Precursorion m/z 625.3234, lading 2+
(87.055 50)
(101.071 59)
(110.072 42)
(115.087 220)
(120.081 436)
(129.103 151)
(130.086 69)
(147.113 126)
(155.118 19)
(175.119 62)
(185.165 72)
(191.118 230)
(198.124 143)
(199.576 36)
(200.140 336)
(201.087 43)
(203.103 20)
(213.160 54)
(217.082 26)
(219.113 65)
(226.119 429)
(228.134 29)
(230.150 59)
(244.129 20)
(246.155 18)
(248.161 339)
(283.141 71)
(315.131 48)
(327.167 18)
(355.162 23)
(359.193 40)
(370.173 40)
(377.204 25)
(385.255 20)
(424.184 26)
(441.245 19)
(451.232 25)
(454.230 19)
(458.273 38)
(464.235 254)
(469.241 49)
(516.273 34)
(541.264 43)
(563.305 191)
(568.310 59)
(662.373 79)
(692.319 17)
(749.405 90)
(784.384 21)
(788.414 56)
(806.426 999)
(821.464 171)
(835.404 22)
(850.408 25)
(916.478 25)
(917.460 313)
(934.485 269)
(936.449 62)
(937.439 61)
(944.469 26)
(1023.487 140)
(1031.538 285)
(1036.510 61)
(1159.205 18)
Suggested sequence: FAPQGSVVSETK
ID confidence: near certain, 99%
Bond coverage: 10 of 11; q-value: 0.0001; Observed mass: 1248.632 Da; Order not fixed by the main ion series: F1-A2
Marked peaks:
- imm Q, 101.071
- imm F, 120.081
- y1-H2O, 129.103
- y1-NH3, 130.086
- y1, 147.113
- a2, 191.118
- int. PQ-CO, 198.124
- int. SE, 217.082
- b2, 219.113
- int. PQ, 226.119
- y2-H2O, 230.150
- int. GSV, 244.129
- y2, 248.161
- int. PQG, 283.141
- y3-H2O, 359.193
- int. PQGS, 370.173
- y3, 377.204
- y4, 464.235
- int. PQGSV, 469.241
- y10(2+), 516.273
- y5, 563.305
- int. PQGSVV, 568.310
- y6, 662.373
- y7, 749.405
- y8-H2O, 788.414
- y8, 806.426
- y9-H2O, 916.478
- y9-NH3, 917.460
- y9, 934.485
- y10, 1031.538

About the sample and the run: The biological source of the sample is Schistosoma mansoni. The sample: material: esophageal fragment; time: adult, 45 days after mouse infection. Proteins were digested with trypsin.